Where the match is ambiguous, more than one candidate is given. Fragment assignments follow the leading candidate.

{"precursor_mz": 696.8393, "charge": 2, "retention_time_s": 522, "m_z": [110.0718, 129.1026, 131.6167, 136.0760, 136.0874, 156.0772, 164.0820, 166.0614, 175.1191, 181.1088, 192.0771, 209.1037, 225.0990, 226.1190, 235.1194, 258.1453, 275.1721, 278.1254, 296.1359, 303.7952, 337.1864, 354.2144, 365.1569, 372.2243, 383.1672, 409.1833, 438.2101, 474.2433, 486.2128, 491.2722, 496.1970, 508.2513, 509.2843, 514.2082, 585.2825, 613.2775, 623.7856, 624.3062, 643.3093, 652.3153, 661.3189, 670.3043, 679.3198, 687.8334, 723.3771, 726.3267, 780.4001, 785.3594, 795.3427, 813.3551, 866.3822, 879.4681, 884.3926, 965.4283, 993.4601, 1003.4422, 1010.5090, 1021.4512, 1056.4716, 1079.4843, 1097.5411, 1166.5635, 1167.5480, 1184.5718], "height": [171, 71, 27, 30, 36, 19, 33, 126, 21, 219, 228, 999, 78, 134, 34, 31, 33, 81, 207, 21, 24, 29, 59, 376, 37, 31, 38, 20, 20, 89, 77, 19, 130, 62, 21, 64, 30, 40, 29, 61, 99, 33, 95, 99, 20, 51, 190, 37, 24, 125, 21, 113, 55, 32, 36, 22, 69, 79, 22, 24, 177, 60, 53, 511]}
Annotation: 275.1721: y2 | 372.2243: y3 | 509.2843: y4 | 624.3062: y5 | 723.3771: y6 | 780.4001: y7 | 879.4681: y8 | 1010.5090: y9 | 1097.5411: y10 | 1184.5718: y11 | 661.3189: y12 2+ | 209.1037: b2 | 296.1359: b3 | 383.1672: b4 | 514.2082: b5 | 613.2775: b6 | 670.3043: b7 | 884.3926: b9 | 1021.4512: b10 | 623.7856: b12 2+ | 129.1026: y1-H2O | 258.1453: y2-NH3 | 354.2144: y3-H2O | 491.2722: y4-H2O | 1166.5635: y11-H2O | 1167.5480: y11-NH3 | 652.3153: y12-H2O 2+ | 278.1254: b3-H2O | 365.1569: b4-H2O | 496.1970: b5-H2O | 866.3822: b9-H2O | 1003.4422: b10-H2O | 181.1088: a2 | 486.2128: a5 | 585.2825: a6 | 993.4601: a10 | 687.8334: precursor-H2O 2+ | 225.0990: int. HS | 226.1190: int. PQ | 235.1194: int. HP | 409.1833: int. GVDH | 110.0718: immonium H
Top candidate: AHSSMVGVDHPQK
How sure: secure
Elemental formula: C58H93N19O19S
Calculated monoisotopic mass: 1391.6616 Da
Error: +1.8 ppm
Share of listed intensity explained: 82%
Bond coverage: 12 of 12
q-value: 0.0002
Source protein: Phosphoglycerate kinase (LOC116299999, A0A6P8IBD6)
Observed mass: 1391.664 Da
Order not fixed by the main ion series: none

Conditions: Organism: Actinia fragacea. The proteins had been digested by trypsin. Fragmentation: HCD; instrument: Q Exactive HF.